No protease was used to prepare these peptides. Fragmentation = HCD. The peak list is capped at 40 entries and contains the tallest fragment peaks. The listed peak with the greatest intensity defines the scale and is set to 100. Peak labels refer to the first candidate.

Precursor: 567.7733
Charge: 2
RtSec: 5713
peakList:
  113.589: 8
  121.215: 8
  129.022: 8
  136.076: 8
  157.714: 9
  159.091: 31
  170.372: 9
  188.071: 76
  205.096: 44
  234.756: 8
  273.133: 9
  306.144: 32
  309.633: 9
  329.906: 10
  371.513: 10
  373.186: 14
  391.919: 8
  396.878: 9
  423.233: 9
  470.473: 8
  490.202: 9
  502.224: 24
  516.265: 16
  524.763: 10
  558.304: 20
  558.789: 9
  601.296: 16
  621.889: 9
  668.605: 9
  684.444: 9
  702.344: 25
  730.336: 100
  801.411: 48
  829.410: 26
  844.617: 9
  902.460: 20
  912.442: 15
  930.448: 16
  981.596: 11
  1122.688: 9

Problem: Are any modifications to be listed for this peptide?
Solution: Negative.

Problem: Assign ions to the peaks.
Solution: immonium W (159.091); y_1 (205.096); y_2 (306.144); b_3 (373.186); b_4 (502.224); b_5 (601.296); a_6 (702.344); b_6 (730.336); a_7 (801.411); b_7 (829.410); a_8 (902.460); b_8-H2O (912.442); b_8 (930.448)

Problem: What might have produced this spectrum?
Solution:
  RTDEVEVTW (99%)